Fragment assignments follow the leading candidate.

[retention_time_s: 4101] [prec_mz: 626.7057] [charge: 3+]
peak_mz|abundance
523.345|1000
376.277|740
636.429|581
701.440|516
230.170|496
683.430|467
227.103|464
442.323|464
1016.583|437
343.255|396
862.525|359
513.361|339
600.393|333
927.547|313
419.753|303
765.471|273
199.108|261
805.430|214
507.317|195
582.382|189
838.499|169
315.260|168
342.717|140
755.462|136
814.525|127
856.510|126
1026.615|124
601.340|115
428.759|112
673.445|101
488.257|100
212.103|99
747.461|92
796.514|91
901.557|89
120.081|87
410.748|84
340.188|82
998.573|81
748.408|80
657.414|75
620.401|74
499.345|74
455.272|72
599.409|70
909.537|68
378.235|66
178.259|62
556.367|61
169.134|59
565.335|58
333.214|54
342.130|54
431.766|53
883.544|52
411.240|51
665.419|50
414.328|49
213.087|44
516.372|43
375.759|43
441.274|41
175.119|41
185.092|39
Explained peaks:
376.277  y1
523.345  y2
636.429  y3
765.471  y4
862.525  y5
431.766  y5^2
343.255  b1
442.323  b2
513.361  b3
600.393  b4
701.440  b5
814.525  b6
901.557  b7
1016.583  b8
747.461  y4-H2O
582.382  b4-H2O
683.430  b5-H2O
796.514  b6-H2O
883.544  b7-H2O
998.573  b8-H2O
315.260  a1
414.328  a2
673.445  a5
185.092  internal DP-CO
199.108  internal PE-CO
213.087  internal DP
227.103  internal PE
340.188  internal PEL
342.130  internal DPE
120.081  imm. F
230.170  whole tag
Call: (tmt)-IVASTLSDPELFK(tmt)
Match confidence: 0.99
Formula: C81[13C]8H146N16[15N]2O25
Calculated mass: 1877.0916 Da
Error: +2.0 ppm
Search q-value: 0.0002
From protein: Aspartate aminotransferase (Got1, G3GZZ0)
Location: 306-318
Organism: Cricetulus griseus
Stretches of unproven order: none

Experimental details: This sample is of Cricetulus griseus origin. Conditions of this sample: tmt channels: CHO-K1-IgG cells, CHL-YN-IgG cells, lung tissue (triplicates); fraction: 12. The digesting enzyme was trypsin. The instrument was Orbitrap Fusion Lumos, and the fragmentation method was HCD.